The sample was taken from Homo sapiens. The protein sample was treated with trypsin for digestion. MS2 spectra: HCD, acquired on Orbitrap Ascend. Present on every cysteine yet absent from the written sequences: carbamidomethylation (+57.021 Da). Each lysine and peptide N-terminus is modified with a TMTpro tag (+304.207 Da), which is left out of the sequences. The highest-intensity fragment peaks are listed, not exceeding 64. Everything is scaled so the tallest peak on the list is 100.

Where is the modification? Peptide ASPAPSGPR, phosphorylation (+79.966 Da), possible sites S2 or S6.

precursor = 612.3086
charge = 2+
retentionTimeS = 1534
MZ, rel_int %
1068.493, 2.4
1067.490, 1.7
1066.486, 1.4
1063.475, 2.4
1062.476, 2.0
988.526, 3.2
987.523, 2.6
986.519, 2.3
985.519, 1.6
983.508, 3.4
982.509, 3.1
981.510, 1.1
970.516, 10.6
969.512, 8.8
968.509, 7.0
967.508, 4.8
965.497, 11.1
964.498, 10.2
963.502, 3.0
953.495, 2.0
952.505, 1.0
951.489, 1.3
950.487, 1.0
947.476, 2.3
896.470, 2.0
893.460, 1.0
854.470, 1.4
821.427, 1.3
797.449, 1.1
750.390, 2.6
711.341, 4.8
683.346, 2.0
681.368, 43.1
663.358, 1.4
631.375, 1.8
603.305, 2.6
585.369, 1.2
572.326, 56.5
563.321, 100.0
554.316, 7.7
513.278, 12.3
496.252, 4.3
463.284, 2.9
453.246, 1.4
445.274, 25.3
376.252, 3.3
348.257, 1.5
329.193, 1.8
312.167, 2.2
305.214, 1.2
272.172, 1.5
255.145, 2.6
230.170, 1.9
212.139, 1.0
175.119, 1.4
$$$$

Position of the modification: S2. Written out: AS(+79.97)PAPSGPR. Take y5 at 513.278, y7 at 681.368 and b4 at 711.341: this evidence fits S2 and not S6.

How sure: near certain, 99%
Fragment matches:
y1	175.12
y2-NH3	255.15
y2	272.17
intact tag	305.21
y3-NH3	312.17
y3	329.19
a1	348.26
b1	376.25
b2-H3PO4	445.27
y5-NH3	496.25
y5	513.28
precursor-H3PO4²⁺	563.32
precursor-H2O²⁺	603.31
y7-H2O	663.36
y7	681.37
a4	683.35
b4	711.34
y8-H3PO4	750.39
b6-H3PO4	797.45
b7-H3PO4	854.47